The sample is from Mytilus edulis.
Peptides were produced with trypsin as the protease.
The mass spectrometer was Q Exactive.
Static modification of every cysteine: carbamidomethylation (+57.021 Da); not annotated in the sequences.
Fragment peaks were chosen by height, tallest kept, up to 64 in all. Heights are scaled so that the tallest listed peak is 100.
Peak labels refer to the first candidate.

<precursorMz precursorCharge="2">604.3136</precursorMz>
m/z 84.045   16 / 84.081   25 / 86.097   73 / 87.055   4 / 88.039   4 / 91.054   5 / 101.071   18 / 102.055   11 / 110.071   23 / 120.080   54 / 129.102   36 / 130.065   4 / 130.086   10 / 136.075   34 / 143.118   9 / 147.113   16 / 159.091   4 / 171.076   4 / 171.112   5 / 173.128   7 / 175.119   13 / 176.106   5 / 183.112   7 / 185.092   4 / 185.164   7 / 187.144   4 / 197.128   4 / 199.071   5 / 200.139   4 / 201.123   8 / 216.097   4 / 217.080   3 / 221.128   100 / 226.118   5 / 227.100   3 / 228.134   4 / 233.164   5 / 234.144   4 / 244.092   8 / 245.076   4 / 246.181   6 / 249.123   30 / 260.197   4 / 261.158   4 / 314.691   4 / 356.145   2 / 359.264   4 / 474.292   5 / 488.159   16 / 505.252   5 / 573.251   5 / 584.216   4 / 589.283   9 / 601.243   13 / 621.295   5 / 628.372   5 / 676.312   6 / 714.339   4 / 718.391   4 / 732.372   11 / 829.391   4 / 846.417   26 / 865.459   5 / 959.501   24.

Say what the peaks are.
y1 +K (147.113), y2 +V (246.181), y3 +I (359.264), y4 +D (474.292), y6 +EE (732.372), y7 +N (846.417), y8 +I (959.501), b2 +TF (249.123), y1-18 (129.102), y1-17 (130.086), y7-17 (829.391), a2 (221.128), IN-28 internal (200.139), NE-28 internal (216.097), ED-28 internal (217.080), IN internal (228.134), FI-28 internal (233.164), NE internal (244.092), ED internal (245.076), FI internal (261.158), NEED internal (488.159), imm. E-18 (84.045), imm. K-17 (84.081), imm. L/I (86.097), imm. N (87.055), imm. D (88.039), imm. E (102.055), imm. F (120.080)

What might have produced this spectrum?
TFINEEDIVK (confidence 0.99)

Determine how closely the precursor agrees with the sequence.
The calculated m/z equals 604.3139; accordingly, the error equals -0.5 ppm.

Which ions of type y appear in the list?
y1, y2, y3, y4, y6, y7 and y8.

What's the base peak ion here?
That's a2 at m/z 221.128, in other words the first 2 residues (TF), charge 1+, minus CO.

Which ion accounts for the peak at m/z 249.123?
The annotation at m/z 249.123 is b2, which stands for the first 2 residues (TF), charge 1+.